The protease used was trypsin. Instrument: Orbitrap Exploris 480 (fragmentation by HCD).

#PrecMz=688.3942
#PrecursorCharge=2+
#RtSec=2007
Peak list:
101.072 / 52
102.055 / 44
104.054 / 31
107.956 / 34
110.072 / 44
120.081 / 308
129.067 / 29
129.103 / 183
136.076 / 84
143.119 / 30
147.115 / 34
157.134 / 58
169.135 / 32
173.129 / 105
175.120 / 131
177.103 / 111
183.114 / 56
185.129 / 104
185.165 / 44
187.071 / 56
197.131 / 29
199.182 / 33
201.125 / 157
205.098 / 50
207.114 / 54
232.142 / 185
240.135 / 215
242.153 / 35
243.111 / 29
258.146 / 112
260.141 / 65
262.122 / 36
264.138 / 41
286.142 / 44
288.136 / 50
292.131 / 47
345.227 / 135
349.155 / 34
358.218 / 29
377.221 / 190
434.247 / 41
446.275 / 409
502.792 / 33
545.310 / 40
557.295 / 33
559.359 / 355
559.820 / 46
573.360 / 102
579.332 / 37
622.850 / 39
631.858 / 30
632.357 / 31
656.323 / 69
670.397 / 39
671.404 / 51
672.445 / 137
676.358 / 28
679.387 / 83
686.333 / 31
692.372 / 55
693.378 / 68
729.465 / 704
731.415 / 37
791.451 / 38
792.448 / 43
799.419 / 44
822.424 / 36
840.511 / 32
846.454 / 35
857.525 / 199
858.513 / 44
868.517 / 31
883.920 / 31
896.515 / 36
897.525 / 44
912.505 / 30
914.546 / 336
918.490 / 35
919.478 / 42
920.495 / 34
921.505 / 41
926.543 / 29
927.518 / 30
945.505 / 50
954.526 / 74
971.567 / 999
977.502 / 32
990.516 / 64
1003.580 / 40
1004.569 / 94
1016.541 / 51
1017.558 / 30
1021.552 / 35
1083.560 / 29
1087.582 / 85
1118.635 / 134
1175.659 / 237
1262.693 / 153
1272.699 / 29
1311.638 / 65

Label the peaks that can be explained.
175.120: y1, 232.142: y2, 345.227: y3, 446.275: y4, 559.359: y5, 672.445: y6, 729.465: y7, 857.525: y8, 914.546: y9, 971.567: y10, 1118.635: y11, 559.820: y11++, 1175.659: y12, 1262.693: y13, 201.125: b2, 258.146: b3, 897.525: y9-NH3, 579.332: y12-H2O++, 622.850: y13-H2O++, 183.114: b2-H2O, 240.135: b3-H2O, 686.333: b8-H2O, 799.419: b9-H2O, 912.505: b10-H2O, 173.129: a2, 679.387: prec-H2O++, 177.103: internal GF-CO, 205.098: internal GF, 243.111: internal GGQ, 262.122: internal GFG, 292.131: internal SGF, 349.155: internal SGFG, 101.072: imm Q, 120.081: imm F

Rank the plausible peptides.
LSGFGGQGLITLGR (almost certain)

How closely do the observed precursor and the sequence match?
Against the calculated m/z of 688.3883, the error is +8.6 ppm.

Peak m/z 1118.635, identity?
What appears at m/z 1118.635 is y11, namely the last 11 residues (FGGQGLITLGR), charge 1+.

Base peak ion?
m/z 971.567 is labelled y10, which refers to the last 10 residues (GGQGLITLGR), charge 1+.

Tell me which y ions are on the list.
y1, y2, y3, y4, y5, y6, y7, y8, y9, y10, y11, y12 and y13.